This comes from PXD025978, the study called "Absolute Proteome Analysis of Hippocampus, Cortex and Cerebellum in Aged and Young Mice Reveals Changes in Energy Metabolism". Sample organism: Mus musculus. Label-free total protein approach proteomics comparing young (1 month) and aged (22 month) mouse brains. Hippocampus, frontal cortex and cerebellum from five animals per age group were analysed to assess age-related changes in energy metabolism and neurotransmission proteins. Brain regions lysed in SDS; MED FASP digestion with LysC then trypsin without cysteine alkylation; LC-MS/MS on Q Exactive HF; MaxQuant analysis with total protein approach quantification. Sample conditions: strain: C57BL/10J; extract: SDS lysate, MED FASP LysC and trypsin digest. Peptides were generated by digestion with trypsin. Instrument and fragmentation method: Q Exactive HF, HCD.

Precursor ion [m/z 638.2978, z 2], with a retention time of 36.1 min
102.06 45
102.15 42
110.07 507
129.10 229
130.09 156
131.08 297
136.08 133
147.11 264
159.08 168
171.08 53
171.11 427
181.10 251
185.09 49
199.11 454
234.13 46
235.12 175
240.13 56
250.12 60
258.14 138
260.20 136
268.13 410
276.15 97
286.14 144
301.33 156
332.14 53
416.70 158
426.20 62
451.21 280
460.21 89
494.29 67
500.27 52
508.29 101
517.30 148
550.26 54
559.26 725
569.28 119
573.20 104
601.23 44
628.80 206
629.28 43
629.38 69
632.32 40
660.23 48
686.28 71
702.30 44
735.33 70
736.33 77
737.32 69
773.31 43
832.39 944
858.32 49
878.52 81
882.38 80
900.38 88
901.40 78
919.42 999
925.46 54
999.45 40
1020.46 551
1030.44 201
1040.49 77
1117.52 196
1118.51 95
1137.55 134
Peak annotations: imm. E (102.06), y1-H2O (129.10), y1-NH3 (130.09), a2 (131.08), y1 (147.11), b2 (159.08), internal-PT-CO (171.11), internal-PT-H2O (181.10), internal-SP (185.09), internal-PT (199.11), y2 (260.20), internal-PTS-H2O (268.13), internal-PTS (286.14), y7²⁺ (416.70), b5-H2O (426.20), y8-H2O²⁺ (451.21), y8²⁺ (460.21), y4-NH3 (500.27), y4 (517.30), y10-H2O²⁺ (550.26), y10²⁺ (559.26), internal-PCDQE (573.20), internal-PTSPCD (601.23), y5 (632.32), internal-PCDQEL (686.28), y6 (735.33), y7 (832.39), y8-H2O (901.40), y8 (919.42), y9 (1020.46), y10 (1117.52)
Matches:
1) SAPTSPCDQELK, 99%
Modifications: none; Chemical formula: C52H86N14O21S; Bonds covered: 9 of 11; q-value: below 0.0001; From protein: Protein kinase C epsilon type (Prkce, P16054); Measured neutral mass: 1274.581 Da